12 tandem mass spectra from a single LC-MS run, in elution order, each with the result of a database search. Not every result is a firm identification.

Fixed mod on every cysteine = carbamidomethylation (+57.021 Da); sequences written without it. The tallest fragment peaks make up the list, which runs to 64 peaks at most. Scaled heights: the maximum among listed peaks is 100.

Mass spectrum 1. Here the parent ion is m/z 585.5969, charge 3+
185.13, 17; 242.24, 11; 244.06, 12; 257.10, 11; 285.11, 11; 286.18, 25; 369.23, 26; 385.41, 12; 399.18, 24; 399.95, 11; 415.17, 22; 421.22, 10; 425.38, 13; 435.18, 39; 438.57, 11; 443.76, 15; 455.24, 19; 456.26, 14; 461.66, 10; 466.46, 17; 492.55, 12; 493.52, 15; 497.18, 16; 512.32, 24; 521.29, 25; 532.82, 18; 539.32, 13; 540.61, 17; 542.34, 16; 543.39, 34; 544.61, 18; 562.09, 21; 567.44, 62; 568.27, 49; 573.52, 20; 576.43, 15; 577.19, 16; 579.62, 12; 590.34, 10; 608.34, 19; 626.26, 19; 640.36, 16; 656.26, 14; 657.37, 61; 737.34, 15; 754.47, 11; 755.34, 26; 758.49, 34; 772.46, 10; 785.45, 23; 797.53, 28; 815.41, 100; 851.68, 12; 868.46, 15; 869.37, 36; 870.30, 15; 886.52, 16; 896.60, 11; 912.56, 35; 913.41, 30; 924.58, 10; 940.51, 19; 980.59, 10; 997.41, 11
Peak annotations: 185.13 y(1), 286.18 y(2), 415.17 y(3), 543.39 y(4), 657.37 y(5), 758.49 y(6), 815.41 y(7), 886.52 y(8), 443.76 y(8)²⁺, 539.32 b(5), 626.26 b(6), 755.34 b(7), 869.37 b(8), 435.18 b(8)²⁺, 940.51 b(9), 997.41 b(10), 640.36 y(5)-NH3, 521.29 b(5)-H2O, 737.34 b(7)-H2O, 579.62 p-H2O³⁺, 870.30 b(8) 13C
Putative peptide: EGR[Label:13C(6)15N(4)]GESENAGTNQETR[Label:13C(6)15N(4)] (almost certain, 99%)
Mods: a heavy SILAC label on R3 and a heavy SILAC label on R16; Molecular formula: C53[13C]12H107N17[15N]8O31; Mass error: -2.4 ppm; Neutral mass: 1753.769 Da

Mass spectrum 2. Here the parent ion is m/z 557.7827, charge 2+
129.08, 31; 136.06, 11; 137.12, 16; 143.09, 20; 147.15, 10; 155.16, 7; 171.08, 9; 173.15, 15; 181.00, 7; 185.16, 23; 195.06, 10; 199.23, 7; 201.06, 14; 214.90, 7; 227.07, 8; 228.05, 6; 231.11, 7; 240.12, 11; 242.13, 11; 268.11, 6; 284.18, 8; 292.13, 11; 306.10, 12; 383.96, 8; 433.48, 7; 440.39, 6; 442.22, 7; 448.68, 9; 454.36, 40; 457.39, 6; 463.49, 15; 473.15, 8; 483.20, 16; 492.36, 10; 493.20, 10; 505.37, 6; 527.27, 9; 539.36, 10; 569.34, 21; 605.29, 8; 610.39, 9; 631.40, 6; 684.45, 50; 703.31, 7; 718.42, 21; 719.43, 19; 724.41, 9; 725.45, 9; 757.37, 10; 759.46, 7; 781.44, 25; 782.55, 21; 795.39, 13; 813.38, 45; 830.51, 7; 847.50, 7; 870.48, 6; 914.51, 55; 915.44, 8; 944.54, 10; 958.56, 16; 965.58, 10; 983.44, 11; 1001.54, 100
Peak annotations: 185.16 y(1), 454.36 y(4), 569.34 y(5), 684.45 y(6), 813.38 y(7), 914.51 y(8), 1001.54 y(9), 201.06 b(2), 718.42 b(7), 173.15 a(2), 915.44 y(8) 13C
Putative peptide: ISTEDDGLVR[Label:13C(6)15N(4)] (almost certain, 99%)
Mods: a heavy SILAC label on R10; Molecular formula: C39[13C]6H77N9[15N]4O19; Mass error: -2.9 ppm; Neutral mass: 1113.551 Da

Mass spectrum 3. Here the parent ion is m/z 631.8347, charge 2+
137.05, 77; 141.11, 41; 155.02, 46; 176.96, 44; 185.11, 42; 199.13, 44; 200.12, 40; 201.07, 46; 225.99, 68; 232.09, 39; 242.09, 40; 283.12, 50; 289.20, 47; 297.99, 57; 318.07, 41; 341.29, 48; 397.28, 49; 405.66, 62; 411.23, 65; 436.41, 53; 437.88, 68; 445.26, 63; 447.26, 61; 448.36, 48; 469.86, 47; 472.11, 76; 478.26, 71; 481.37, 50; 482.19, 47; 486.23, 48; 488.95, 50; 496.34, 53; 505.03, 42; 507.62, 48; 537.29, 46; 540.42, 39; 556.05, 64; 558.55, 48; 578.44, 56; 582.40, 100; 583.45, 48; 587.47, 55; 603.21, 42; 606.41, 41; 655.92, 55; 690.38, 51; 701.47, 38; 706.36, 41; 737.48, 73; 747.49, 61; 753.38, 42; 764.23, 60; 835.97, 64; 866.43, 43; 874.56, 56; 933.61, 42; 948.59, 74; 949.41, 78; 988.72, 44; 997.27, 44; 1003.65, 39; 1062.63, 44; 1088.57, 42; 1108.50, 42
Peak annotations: 155.02 y(1), 397.28 y(3), 737.48 y(6), 874.56 y(7), 437.88 y(7)²⁺, 1003.65 y(8), 582.40 y(9)²⁺, 753.38 b(6), 866.43 b(7), 1108.50 b(9), 242.09 b(2)-H2O, 232.09 a(2)
Putative peptide: VCEHLNLLEK[Label:13C(6)15N(2)] (almost certain, 99%)
Mods: a heavy SILAC label on K10; Molecular formula: C48[13C]6H91N13[15N]2O17S; Mass error: -2.5 ppm; Neutral mass: 1261.655 Da

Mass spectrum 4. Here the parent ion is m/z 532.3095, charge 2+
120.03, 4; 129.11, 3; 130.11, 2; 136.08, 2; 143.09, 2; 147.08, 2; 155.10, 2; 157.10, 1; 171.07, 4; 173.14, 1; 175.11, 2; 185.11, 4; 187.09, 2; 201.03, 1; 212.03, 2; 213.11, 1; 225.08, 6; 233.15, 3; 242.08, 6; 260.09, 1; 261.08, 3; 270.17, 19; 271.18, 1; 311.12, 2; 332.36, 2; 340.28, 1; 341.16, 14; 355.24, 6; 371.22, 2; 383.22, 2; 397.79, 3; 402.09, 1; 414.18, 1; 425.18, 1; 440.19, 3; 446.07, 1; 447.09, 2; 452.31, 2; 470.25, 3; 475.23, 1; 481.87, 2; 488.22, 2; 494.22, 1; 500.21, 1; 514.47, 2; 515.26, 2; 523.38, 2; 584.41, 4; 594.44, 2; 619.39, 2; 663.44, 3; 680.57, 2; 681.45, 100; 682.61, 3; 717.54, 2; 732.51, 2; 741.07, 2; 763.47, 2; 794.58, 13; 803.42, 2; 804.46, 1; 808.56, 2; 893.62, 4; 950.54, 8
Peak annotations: 185.11 y(1), 242.08 y(2), 470.25 y(4), 584.41 y(5), 681.45 y(6), 341.16 y(6)²⁺, 794.58 y(7), 397.79 y(7)²⁺, 893.62 y(8), 950.54 y(9), 171.07 b(2), 270.17 b(3), 383.22 b(4), 225.08 y(2)-NH3, 663.44 y(6)-H2O, 355.24 a(4), 682.61 y(6) 13C
Putative peptide: LGVIPNVEGR[Label:13C(6)15N(4)] (almost certain, 99%)
Mods: a heavy SILAC label on R10; Molecular formula: C40[13C]6H80N10[15N]4O14; Mass error: -1.6 ppm; Neutral mass: 1062.604 Da

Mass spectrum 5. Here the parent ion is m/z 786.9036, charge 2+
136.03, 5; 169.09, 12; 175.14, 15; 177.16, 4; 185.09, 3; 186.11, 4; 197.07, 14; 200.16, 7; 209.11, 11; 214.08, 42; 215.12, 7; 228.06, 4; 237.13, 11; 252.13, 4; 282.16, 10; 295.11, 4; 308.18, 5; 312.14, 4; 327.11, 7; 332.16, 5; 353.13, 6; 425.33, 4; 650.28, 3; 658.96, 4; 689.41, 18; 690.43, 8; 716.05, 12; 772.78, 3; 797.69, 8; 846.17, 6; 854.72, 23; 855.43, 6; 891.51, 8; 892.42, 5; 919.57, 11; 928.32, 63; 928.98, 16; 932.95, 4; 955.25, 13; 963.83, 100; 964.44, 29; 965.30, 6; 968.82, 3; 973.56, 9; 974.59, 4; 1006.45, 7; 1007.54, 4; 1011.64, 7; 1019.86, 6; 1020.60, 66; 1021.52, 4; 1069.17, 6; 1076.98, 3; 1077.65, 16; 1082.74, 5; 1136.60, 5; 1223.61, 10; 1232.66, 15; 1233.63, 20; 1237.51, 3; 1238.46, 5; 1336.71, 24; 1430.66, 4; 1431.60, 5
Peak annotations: 185.09 y(1), 973.56 y(8), 1136.60 y(9), 1223.61 y(10), 1336.71 y(11), 237.13 b(2), 295.11 y(2)-H2O, 425.33 y(3)-NH3, 332.16 b(3)-H2O, 209.11 a(2), 1232.66 a(11), 136.03 imm(Y), 974.59 y(8) 13C
Putative peptide: HVISYSLSPFEQR[Label:13C(6)15N(4)] (about even, 50%)
Neutral mass: 1571.793 Da

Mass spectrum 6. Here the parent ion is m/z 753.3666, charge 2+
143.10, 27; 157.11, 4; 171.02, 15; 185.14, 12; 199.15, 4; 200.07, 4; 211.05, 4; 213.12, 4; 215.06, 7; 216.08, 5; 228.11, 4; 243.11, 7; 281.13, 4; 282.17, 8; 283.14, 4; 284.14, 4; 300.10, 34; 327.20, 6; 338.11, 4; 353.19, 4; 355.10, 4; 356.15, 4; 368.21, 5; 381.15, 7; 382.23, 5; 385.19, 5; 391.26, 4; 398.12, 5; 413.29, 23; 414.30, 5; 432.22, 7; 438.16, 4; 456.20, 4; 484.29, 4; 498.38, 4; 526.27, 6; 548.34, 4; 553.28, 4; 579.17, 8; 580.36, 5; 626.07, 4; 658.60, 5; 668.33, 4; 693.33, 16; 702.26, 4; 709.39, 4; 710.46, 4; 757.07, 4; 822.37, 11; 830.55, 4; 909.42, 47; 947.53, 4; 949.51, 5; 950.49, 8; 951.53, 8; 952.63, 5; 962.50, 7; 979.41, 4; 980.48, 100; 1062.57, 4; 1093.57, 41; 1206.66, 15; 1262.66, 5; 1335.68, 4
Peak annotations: 185.14 y(1), 432.22 y(3), 579.17 y(4), 693.33 y(5), 822.37 y(6), 909.42 y(7), 980.48 y(8), 1093.57 y(9), 1206.66 y(10), 1335.68 y(11), 668.33 y(11)²⁺, 171.02 b(2), 300.10 b(3), 413.29 b(4), 526.27 b(5), 962.50 y(8)-H2O, 282.17 b(3)-H2O, 143.10 a(2), 385.19 a(4), 498.38 a(5)
Putative peptide: GLELIASENFCSR[Label:13C(6)15N(4)] (almost certain, 99%)
Mods: a heavy SILAC label on R13; Molecular formula: C57[13C]6H102N14[15N]4O22S; Mass error: -2.2 ppm; Neutral mass: 1504.719 Da

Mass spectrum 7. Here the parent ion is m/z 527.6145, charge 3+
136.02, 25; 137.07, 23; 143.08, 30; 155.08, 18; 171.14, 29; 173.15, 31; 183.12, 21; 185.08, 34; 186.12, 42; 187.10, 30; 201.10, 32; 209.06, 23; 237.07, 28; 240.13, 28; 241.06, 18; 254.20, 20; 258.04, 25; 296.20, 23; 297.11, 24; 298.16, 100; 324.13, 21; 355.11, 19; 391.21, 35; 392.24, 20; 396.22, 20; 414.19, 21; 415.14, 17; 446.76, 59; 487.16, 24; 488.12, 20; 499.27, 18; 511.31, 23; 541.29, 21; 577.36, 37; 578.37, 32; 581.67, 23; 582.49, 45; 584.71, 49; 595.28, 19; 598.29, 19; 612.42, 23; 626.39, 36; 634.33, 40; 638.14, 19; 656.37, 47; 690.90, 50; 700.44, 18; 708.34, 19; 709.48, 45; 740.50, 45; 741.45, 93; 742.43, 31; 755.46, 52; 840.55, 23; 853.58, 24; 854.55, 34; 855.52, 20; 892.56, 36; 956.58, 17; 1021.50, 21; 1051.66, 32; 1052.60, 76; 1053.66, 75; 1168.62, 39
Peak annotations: 185.08 y(1), 298.16 y(2), 541.29 y(4), 656.37 y(5), 755.46 y(6), 892.56 y(7), 446.76 y(7)²⁺, 1021.50 y(8), 511.31 y(8)²⁺, 634.33 y(10)²⁺, 690.90 y(11)²⁺, 741.45 y(12)²⁺, 201.10 b(2), 414.19 b(7)²⁺, 396.22 y(3)-NH3, 183.12 b(2)-H2O, 296.20 b(3)-H2O, 173.15 a(2), 584.71 y(9)²⁺ or b(10)²⁺, 1168.62 y(9) or b(10)
Putative peptide: VTLVFEHVDQDLR[Label:13C(6)15N(4)] (almost certain, 99%)
Mods: a heavy SILAC label on R13; Molecular formula: C64[13C]6H111N15[15N]4O22; Mass error: -1.1 ppm; Neutral mass: 1579.822 Da

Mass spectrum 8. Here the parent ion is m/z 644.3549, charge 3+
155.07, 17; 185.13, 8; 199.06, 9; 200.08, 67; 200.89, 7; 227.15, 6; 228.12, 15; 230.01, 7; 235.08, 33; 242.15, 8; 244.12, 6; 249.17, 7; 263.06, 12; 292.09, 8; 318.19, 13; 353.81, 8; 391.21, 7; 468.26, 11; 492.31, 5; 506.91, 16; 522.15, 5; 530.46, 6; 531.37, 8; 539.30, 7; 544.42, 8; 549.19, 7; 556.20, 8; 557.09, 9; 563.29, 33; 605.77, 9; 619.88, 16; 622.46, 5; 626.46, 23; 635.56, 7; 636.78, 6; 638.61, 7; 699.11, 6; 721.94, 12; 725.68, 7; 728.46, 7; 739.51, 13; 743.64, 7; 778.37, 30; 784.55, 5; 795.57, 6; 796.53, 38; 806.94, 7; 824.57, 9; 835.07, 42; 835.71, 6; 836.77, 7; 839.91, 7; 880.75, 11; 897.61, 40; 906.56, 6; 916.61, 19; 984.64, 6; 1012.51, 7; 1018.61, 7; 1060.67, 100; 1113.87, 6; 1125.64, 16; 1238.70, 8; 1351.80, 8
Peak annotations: 155.07 y(1), 318.19 y(2), 544.42 y(4), 721.94 y(11)²⁺, 778.37 y(12)²⁺, 835.07 y(13)²⁺, 916.61 y(14)²⁺, 263.06 b(2), 235.08 a(2), 557.09 y(13)³⁺ or y(9)²⁺, 638.61 p-H2O³⁺
Putative peptide: VYLLYR[Label:13C(6)15N(4)]PGHYDILYK[Label:13C(6)15N(2)] (almost certain, 98%)
Mods: a heavy SILAC label on R6 and a heavy SILAC label on K15; Molecular formula: C82[13C]12H137N15[15N]6O22; Mass error: -2.2 ppm; Neutral mass: 1930.043 Da

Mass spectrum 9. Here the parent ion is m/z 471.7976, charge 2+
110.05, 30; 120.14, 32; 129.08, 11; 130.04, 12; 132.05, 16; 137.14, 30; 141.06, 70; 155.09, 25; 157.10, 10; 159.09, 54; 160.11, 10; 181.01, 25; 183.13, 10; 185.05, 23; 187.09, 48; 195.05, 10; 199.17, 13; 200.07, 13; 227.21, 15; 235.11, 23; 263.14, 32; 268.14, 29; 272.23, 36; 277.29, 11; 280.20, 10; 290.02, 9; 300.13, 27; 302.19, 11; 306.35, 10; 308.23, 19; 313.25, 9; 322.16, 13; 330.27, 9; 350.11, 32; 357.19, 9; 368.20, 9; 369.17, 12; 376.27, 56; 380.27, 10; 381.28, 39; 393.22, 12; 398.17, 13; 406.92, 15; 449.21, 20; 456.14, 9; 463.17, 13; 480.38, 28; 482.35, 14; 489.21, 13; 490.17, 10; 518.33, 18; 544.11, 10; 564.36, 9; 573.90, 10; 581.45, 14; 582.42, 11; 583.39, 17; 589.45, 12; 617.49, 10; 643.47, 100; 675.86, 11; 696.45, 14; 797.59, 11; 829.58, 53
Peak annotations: 155.09 y(1), 268.14 y(2), 381.28 y(3), 480.38 y(4), 643.47 y(5), 322.16 y(5)²⁺, 829.58 y(6), 300.13 b(2), 137.14 y(1)-H2O, 272.23 a(2), 159.09 imm(W)
Putative peptide: LWYVLLK[Label:13C(6)15N(2)] (almost certain, 99%)
Mods: a heavy SILAC label on K7; Molecular formula: C43[13C]6H75N7[15N]2O9; Mass error: -2.5 ppm; Neutral mass: 941.581 Da

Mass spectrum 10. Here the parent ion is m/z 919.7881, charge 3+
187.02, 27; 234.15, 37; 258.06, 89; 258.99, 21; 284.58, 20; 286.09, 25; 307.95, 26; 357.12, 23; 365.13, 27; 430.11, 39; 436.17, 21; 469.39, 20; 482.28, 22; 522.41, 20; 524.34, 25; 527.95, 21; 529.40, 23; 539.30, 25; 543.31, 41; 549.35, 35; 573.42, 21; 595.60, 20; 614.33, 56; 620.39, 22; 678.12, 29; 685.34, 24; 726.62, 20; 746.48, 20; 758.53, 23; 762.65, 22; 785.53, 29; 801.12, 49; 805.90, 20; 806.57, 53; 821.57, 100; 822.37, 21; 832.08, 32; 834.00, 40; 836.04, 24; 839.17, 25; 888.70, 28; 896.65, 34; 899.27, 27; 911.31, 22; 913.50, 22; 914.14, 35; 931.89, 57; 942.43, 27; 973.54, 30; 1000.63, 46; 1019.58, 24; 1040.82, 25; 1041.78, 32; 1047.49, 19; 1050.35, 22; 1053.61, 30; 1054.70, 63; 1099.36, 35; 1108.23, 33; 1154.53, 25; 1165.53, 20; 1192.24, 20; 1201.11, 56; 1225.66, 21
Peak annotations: 482.28 y(4), 595.60 y(5), 821.57 y(7), 1054.70 y(9), 527.95 y(9)²⁺, 839.17 y(14)²⁺, 896.65 y(15)²⁺, 931.89 y(16)²⁺, 1000.63 y(17)²⁺, 1108.23 y(19)²⁺, 1201.11 y(20)²⁺, 801.12 y(20)³⁺, 258.06 b(2), 357.12 b(3), 543.31 b(4), 758.53 b(6), 1192.24 y(20)-H2O²⁺, 914.14 p-H2O³⁺, 822.37 y(7) 13C
Putative peptide: AWVWNTHADFADECPK[Label:13C(6)15N(2)]PELLAIR[Label:13C(6)15N(4)] (almost certain, 99%)
Mods: a heavy SILAC label on K16 and a heavy SILAC label on R23; Molecular formula: C113[13C]12H183N27[15N]6O35S; Mass error: -2.7 ppm; Neutral mass: 2756.342 Da

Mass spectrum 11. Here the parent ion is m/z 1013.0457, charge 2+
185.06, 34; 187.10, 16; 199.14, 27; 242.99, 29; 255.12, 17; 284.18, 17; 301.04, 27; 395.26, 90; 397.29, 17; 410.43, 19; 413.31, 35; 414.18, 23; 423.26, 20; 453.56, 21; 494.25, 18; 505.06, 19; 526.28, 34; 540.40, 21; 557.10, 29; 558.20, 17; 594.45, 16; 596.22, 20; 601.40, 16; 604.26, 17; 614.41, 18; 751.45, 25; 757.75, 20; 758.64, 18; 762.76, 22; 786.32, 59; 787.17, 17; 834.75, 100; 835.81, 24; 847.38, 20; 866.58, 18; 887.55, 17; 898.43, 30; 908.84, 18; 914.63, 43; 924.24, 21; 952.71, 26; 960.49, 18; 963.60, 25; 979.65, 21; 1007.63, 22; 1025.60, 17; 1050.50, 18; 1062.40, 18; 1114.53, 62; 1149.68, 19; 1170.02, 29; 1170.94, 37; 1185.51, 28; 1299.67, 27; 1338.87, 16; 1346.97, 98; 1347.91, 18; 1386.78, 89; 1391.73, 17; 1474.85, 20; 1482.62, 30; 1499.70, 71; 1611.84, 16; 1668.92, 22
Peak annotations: 185.06 y(1), 395.26 y(3), 751.45 y(6), 914.63 y(7), 1114.53 y(9), 1185.51 y(10), 1299.67 y(11), 1386.78 y(12), 1499.70 y(13), 284.18 b(3), 413.31 b(4), 526.28 b(5), 604.26 y(5)-H2O, 1025.60 y(8)-H2O
Putative peptide: GLIEIISNAAEYENIPIR[Label:13C(6)15N(4)] (almost certain, 99%)
Mods: a heavy SILAC label on R18; Molecular formula: C84[13C]6H147N19[15N]4O29; Mass error: -2.4 ppm; Neutral mass: 2024.077 Da

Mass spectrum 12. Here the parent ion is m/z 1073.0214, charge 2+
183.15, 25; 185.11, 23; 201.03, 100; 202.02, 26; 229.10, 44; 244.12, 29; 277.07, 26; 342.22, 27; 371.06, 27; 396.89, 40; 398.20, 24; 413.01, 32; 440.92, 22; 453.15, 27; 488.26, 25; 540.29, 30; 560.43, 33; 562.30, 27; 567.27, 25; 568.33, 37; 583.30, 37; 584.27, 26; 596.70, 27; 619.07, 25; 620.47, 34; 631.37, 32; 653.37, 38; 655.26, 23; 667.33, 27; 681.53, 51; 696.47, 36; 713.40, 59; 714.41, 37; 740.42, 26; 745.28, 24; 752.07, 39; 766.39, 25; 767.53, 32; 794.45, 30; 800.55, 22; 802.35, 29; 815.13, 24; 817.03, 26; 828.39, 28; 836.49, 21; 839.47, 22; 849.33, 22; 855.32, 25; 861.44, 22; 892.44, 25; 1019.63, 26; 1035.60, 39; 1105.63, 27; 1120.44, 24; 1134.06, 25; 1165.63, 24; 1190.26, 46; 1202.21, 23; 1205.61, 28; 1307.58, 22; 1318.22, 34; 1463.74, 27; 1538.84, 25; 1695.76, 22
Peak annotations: 185.11 y(1), 849.33 y(6), 1035.60 y(8), 1205.61 y(10), 1463.74 y(12), 583.30 b(5), 794.45 b(7)-NH3
Putative peptide: ILLDQVEEAVADFDECIR[Label:13C(6)15N(4)] (more likely than not, 80%)
Neutral mass: 2144.028 Da

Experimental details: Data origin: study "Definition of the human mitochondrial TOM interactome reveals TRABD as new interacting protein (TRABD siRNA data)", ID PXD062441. The sample under study is from Homo sapiens. The study maps the human mitochondrial TOM complex interactome and identifies TRABD as a new interactor. In this dataset, HEK293 cells were treated with TRABD siRNA or non-targeting siRNA, SILAC labelled, and lysates were mixed to measure the effect of TRABD knockdown on the cellular proteome, in four biological replicates with a label switch. Sample conditions: strain: HEK293 Flp-In T-REx; material: whole cell lysate; medium: SILAC DMEM high glucose with 10% dialyzed FBS; time: 72 h after siRNA transfection; silac mix: TRABD siRNA versus non-targeting siRNA. The peptides come from proteins digested with trypsin. Fragmentation was carried out by HCD, with Orbitrap Ascend as the instrument. MS2 resolution: low (0.5 m/z tolerance).